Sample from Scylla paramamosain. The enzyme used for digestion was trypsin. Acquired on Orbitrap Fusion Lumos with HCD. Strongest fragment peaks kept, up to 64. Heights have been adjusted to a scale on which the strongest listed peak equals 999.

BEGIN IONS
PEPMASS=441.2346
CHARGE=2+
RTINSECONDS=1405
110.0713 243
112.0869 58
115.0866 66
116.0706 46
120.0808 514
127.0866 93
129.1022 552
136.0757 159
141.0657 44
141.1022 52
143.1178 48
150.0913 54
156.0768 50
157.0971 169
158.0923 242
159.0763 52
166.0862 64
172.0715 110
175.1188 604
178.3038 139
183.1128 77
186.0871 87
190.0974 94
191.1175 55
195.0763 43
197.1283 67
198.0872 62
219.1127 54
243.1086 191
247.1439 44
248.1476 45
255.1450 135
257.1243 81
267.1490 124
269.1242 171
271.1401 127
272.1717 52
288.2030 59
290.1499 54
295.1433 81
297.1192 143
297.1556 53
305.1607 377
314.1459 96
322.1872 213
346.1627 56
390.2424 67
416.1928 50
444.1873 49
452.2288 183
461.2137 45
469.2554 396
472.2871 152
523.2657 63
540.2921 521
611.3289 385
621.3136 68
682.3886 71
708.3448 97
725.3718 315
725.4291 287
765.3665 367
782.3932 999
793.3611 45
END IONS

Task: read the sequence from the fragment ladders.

For precursor m/z 441.2346 and charge 2+: neutral mass 880.455 Da.

y series, C-terminal end first, starting from the mass of water plus a proton (19.018):
y1 175.1188: +156.1010 = R
y2 322.1872: +147.0684 = F
y3 469.2554: +147.0682 = F
y4 540.2921: +71.0367 = A
y5 611.3289: +71.0368 = A
y6 725.3718: +114.0429 = N
y7 782.3932: +57.0214 = G
Last y ion to whole peptide (MH+): 99.07 = V

b ions: N-terminus first, starting mass one proton (1.007):
b(n) 157.0971: +156.0898 = maybe R, or G + V; order not shown
b(n) 271.1401: +114.0430 = N

Matched peptide: VGNAAFFR. Calculated mass: 880.456 Da.

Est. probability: 99%
Ion assignments: 175.1188 (y1+) | 322.1872 (y2+) | 469.2554 (y3+) | 540.2921 (y4+) | 611.3289 (y5+) | 725.3718 (y6+) | 782.3932 (y7+) | 157.0971 (b2+) | 271.1401 (b3+) | 158.0923 (y1-NH3+) | 305.1607 (y2-NH3+) | 452.2288 (y3-NH3+) | 523.2657 (y4-NH3+) | 708.3448 (y6-NH3+) | 765.3665 (y7-NH3+) | 129.1022 (a2+) | 172.0715 (int. GN) | 186.0871 (int. NA) | 191.1175 (int. AF-CO) | 219.1127 (int. AF) | 243.1086 (int. GNA) | 257.1243 (int. NAA) | 267.1490 (int. FF-CO) | 290.1499 (int. AAF) | 295.1433 (int. FF) | 314.1459 (int. GNAA) | 112.0869 (imm R-NH3) | 120.0808 (imm F)